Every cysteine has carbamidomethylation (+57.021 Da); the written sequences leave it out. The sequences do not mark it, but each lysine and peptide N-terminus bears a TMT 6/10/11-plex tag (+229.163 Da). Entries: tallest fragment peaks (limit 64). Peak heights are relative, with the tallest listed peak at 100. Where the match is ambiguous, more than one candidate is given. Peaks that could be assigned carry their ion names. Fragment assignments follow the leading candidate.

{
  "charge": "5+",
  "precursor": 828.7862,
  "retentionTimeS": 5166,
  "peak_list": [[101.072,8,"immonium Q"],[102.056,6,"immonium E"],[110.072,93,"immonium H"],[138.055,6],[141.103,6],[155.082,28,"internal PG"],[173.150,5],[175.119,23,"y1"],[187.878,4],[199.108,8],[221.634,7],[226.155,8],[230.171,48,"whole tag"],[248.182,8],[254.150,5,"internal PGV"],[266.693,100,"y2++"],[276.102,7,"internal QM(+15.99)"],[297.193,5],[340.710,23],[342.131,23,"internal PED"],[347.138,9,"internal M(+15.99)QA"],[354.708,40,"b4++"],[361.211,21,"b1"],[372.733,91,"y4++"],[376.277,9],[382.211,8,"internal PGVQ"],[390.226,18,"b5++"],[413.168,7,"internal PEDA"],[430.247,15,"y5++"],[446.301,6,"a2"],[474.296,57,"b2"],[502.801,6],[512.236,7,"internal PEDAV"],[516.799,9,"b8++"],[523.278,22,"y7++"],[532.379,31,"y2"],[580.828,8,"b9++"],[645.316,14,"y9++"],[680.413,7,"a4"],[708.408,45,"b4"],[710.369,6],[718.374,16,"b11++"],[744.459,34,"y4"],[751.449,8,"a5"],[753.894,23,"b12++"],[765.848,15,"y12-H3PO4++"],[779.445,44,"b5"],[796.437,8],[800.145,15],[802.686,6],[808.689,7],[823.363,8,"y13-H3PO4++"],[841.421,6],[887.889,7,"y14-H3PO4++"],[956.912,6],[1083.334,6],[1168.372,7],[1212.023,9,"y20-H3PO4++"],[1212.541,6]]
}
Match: MLPHAPGVQM(+15.99)QAIPEDAVHEDS(+79.97)GDEDGEDPDKR
Certainty: near certain
Other possibilities: none
Modifications: oxidation on M10 and phosphorylation on S22
Precursor error: +7.0 ppm
Matched intensity: 85%
Precursor neutral mass: 4138.895 Da
Residues the ladder does not order: P3-H4, P6-V8, M10-Q11, I13-D24, E25-D26, G27-E28, P30-D31

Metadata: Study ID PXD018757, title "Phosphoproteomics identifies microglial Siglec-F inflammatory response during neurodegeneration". Derived from Mus musculus. Experimental condition: method: TMT labelled, phosphopeptide enrichment, LC-MS/MS. The proteins were cleaved with trypsin. The data were collected using HCD fragmentation.